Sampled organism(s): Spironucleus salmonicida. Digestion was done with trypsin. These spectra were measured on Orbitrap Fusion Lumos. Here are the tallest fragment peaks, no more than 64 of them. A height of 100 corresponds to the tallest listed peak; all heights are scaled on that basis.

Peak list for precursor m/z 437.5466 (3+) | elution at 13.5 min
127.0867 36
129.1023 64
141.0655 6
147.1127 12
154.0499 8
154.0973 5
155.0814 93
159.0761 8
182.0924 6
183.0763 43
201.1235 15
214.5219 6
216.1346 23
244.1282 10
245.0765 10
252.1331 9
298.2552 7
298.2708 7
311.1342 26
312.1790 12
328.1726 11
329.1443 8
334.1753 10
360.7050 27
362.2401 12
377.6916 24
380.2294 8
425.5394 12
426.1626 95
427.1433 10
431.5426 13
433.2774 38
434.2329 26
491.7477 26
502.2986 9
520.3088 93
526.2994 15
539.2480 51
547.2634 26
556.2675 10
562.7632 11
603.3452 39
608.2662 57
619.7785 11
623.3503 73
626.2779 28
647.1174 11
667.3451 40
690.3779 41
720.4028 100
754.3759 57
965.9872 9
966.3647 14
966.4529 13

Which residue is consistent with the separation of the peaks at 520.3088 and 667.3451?
A gap of 147.0363 fits methionine (M) with oxidation, residue mass 147.0354.

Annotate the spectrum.
129.1023 y1-H2O; 141.0655 internal-SA-H2O; 147.1127 y1; 159.0761 internal-SA; 182.0924 b2-H2O; 183.0763 b2-NH3; 201.1235 internal-LS; 216.1346 internal-SK; 245.0765 internal-ED; 311.1342 b3-H2O; 329.1443 b3; 334.1753 y6++; 362.2401 y3; 377.6916 y7++; 426.1626 b4-H2O; 427.1433 b4-NH3; 431.5426 precursor-H2O+++; 433.2774 y4; 434.2329 y8++; 491.7477 y9++; 502.2986 y5-H2O; 520.3088 y5; 539.2480 b5-H2O; 547.2634 y10-H2O++; 556.2675 y10++; 603.3452 y6-CH4SO; 626.2779 b6-H2O; 667.3451 y6; 690.3779 y7-CH4SO; 754.3759 y7

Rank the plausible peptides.
  QAEDLSM[Oxidation]SASKK [high]

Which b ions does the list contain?
b3.

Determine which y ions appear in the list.
y1, y3, y4, y5, y6, y7, y8, y9 and y10.

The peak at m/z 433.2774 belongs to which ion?
m/z 433.2774, ion y4, the last 4 residues (ASKK), charge 1+.